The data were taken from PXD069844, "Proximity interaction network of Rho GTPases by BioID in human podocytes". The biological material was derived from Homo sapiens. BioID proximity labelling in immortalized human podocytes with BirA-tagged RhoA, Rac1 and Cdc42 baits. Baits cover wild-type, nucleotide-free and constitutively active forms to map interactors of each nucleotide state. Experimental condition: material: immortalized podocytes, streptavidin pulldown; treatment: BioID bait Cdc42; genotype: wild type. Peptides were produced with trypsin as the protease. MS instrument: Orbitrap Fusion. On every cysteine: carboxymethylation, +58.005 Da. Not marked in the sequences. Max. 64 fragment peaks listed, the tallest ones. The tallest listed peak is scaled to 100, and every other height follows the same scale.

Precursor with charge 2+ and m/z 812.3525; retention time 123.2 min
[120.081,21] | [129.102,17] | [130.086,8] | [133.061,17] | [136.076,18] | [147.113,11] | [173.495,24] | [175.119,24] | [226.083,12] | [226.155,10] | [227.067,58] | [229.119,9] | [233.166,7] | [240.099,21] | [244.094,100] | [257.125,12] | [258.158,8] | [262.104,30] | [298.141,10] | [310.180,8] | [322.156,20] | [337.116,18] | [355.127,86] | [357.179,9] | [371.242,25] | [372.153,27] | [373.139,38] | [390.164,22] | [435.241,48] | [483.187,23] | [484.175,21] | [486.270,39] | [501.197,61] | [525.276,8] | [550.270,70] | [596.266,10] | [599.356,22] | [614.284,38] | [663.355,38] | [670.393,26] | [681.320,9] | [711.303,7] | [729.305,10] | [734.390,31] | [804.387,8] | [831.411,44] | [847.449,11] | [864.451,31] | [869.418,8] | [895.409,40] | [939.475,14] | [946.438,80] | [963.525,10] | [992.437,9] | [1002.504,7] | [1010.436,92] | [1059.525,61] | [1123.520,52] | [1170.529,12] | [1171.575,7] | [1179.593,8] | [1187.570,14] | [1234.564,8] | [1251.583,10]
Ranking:
1. (+42.01)-SDQQLDCALDLM(+15.99)R (secure, 99%)
Calculated mass: 1622.6916 Da
Share of listed intensity explained: 76%
Bond coverage: 10 of 12
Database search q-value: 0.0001
Protein: F-actin-capping protein subunit beta (CAPZB, P47756)
Position in protein: 2-14
Organism: Homo sapiens
Measured neutral mass: 1622.690 Da
Order not fixed by the main ion series: S1-Q3
Marked peaks: 175.12 [y1 +R] | 322.16 [y2 +M(+15.99)] | 435.24 [y3 +L] | 550.27 [y4 +D] | 663.36 [y5 +L] | 734.39 [y6 +A] | 895.41 [y7 +C] | 1010.44 [y8 +D] | 1123.52 [y9 +L] | 1251.58 [y10 +Q] | 373.14 [b3 +(+42.01)-SDQ] | 501.20 [b4 +Q] | 614.28 [b5 +L] | 729.31 [b6 +D] | 258.16 [y2-CH4SO] | 371.24 [y3-CH4SO] | 486.27 [y4-CH4SO] | 599.36 [y5-CH4SO] | 670.39 [y6-CH4SO] | 831.41 [y7-CH4SO] | 946.44 [y8-CH4SO] | 1059.53 [y9-CH4SO] | 1234.56 [y10-NH3] | 681.32 [y11-H2O 2+] | 227.07 [b2-H2O] | 355.13 [b3-H2O] | 483.19 [b4-H2O] | 484.18 [b4-NH3] | 596.27 [b5-H2O] | 711.30 [b6-H2O] | 229.12 [internal-LD] | 244.09 [internal-DQ] | 257.13 [internal-QQ] | 357.18 [internal-QLD] | 372.15 [internal-DQQ]